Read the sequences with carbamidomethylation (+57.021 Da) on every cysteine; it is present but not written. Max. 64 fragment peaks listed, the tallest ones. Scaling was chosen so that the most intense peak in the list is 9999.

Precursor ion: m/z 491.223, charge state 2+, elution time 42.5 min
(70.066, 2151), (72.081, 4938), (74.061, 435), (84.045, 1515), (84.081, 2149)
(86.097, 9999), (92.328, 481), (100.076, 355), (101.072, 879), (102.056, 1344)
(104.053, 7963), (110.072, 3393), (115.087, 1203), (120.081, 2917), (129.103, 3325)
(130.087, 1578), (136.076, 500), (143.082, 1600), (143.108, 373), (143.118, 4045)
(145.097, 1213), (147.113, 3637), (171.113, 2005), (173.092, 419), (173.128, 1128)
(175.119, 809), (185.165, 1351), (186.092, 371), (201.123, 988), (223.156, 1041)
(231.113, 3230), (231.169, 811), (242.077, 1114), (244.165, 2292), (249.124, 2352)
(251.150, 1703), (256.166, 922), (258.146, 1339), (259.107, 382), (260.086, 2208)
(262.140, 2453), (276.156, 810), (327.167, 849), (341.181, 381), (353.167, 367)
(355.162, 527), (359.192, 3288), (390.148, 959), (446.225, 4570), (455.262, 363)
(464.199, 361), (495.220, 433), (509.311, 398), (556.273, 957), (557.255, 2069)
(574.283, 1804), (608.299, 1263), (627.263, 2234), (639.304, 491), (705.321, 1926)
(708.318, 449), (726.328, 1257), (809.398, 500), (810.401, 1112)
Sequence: EFMQSPDK
Estimated confidence: 99%
Formula: C42H64N10O15S
Theoretical neutral mass: 980.4273 Da
Bond coverage: 6 of 7
Protein: Proton-activated chloride channel (Pacc1, Q9D771)
Position in protein: 209-216
Organism: Mus musculus
Precursor neutral mass: 980.431 Da
Residues whose order the peaks leave open: E1-F2
Fragment assignments: 70.066 imm(P), 84.045 imm(E-H2O), 84.081 imm(K-NH3), 101.072 imm(Q), 102.056 a1, 104.053 imm(M), 120.081 imm(F), 129.103 y1-H2O, 130.087 y1-NH3, 147.113 y1, 249.124 a2, 259.107 b2-H2O, 262.140 y2, 341.181 y3-H2O, 353.167 y6^2, 359.192 y3, 390.148 b3-H2O, 446.225 y4, 556.273 y5-H2O, 557.255 y5-NH3, 574.283 y5, 705.321 y6
Another precursor seems to contribute: AALVYSDDK, 2+, precursor 491.25. Ions: 143.082 b2, 256.166 b3, 464.199 y4, 627.263 y5, 726.328 y6

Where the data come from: The specimen is from Mus musculus. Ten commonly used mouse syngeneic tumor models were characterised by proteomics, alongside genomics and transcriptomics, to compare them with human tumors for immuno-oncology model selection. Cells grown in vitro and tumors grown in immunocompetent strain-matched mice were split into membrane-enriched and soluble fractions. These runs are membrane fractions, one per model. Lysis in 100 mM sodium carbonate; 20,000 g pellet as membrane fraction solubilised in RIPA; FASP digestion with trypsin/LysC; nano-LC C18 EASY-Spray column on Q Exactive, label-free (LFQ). Conditions of this sample: strain: 4T1; tumor type: breast cancer; extract: membrane-enriched fraction. Protease for the digest: trypsin. Spectra from Q Exactive, fragmentation method HCD.